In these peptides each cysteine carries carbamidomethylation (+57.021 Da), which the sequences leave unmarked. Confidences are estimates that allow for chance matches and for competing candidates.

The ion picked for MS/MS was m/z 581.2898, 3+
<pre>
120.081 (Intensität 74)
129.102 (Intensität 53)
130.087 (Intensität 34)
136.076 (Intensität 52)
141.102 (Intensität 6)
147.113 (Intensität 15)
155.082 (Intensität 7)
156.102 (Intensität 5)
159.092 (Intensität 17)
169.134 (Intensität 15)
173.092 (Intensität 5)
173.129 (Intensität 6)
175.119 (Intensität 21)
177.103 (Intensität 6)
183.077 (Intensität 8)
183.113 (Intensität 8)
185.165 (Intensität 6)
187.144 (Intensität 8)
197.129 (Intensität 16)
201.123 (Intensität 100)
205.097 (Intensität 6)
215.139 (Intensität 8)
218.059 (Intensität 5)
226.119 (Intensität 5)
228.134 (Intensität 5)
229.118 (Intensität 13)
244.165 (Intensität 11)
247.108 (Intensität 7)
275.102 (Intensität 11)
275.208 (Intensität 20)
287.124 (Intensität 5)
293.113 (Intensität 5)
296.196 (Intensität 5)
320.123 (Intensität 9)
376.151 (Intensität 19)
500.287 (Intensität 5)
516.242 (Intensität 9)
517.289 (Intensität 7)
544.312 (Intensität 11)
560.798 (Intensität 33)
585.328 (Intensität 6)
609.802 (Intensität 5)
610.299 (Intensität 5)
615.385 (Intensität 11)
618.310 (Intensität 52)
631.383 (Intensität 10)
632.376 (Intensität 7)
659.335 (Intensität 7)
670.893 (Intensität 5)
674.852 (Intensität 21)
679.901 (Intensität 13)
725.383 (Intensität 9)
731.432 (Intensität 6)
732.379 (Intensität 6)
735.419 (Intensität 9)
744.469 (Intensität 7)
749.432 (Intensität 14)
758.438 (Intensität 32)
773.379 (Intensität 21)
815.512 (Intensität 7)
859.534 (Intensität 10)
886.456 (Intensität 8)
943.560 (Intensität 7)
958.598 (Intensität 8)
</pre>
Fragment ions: 136.076 imm(Y), 175.119 y1, 275.102 b2-H2O, 293.113 b2, 376.151 b3-H2O, 560.798 y10++, 609.802 y11-NH3++, 610.299 y11-NH3++ isotope, 618.310 y11++, 674.852 y12++, 725.383 y13++, 732.379 y6-NH3
Proposed peptides:
#1 (ac)-SYTLDSLGNPSAYRR (0.90)
Theoretical neutral mass: 1740.8431 Da; Error: +2.6 ppm; Matched intensity: 25%; Backbone bonds with an ion: 5 of 14; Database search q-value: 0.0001; Neutral mass: 1740.848 Da

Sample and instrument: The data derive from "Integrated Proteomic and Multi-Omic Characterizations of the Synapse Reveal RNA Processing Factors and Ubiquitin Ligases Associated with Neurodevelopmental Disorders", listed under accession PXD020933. The study covers Homo sapiens and Mus musculus. The study maps the composition of the excitatory synapse by proteomics of postsynaptic density (PSD) preparations from human iPSC-derived induced neurons and third-trimester fetal human cortex. It also maps the interactors of the neurodevelopmental disorder proteins CUL3 and DDX3X by immunoprecipitation from adult mouse cortex, with IgG as control. The enzyme used for digestion was trypsin. The peptide ions were fragmented by HCD; the mass spectrometer was Q Exactive.